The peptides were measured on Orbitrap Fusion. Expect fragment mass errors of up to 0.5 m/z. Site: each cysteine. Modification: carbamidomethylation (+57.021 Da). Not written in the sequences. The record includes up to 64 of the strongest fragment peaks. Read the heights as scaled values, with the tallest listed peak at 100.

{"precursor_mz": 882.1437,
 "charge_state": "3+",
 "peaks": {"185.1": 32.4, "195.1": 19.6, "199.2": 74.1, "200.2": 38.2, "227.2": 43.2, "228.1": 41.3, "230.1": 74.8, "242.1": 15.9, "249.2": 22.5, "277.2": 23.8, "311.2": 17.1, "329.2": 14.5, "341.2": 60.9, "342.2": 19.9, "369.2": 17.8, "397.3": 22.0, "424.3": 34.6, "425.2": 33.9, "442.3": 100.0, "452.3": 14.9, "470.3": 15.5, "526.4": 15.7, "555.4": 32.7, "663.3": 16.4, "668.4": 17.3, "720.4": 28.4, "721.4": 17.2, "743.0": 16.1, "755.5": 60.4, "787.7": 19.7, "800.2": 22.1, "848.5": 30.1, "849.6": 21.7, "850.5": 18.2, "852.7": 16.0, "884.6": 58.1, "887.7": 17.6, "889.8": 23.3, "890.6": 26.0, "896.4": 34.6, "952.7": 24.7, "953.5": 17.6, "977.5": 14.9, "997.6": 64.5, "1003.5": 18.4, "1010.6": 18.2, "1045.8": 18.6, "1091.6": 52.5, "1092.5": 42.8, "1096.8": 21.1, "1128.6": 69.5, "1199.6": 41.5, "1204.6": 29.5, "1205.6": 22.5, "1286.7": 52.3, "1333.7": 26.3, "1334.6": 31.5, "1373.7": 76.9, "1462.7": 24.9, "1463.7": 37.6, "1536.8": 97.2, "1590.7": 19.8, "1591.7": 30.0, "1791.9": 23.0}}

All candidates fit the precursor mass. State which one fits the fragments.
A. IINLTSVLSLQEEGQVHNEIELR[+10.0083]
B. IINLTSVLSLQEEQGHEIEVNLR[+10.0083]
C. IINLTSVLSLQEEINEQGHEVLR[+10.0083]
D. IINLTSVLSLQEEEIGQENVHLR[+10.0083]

Which one? C, IINLTSVLSLQEEINEQGHEVLR[+10.0083].

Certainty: 0.98
Matched peaks: 185.1 (y1) | 199.2 (a2) | 227.2 (b2) | 341.2 (b3) | 397.3 (y3) | 526.4 (y4) | 555.4 (b5) | 663.3 (y5) | 668.4 (y17+++) | 720.4 (y6) | 721.4 (y6 M+1) | 848.5 (y7) | 852.7 (y14++) | 896.4 (y15++) | 952.7 (y16++) | 977.5 (y8) | 1045.8 (y18++) | 1091.6 (y9) | 1092.5 (y9 M+1) | 1204.6 (y10) | 1205.6 (y10 M+1) | 1333.7 (y11) | 1462.7 (y12) | 1590.7 (y13)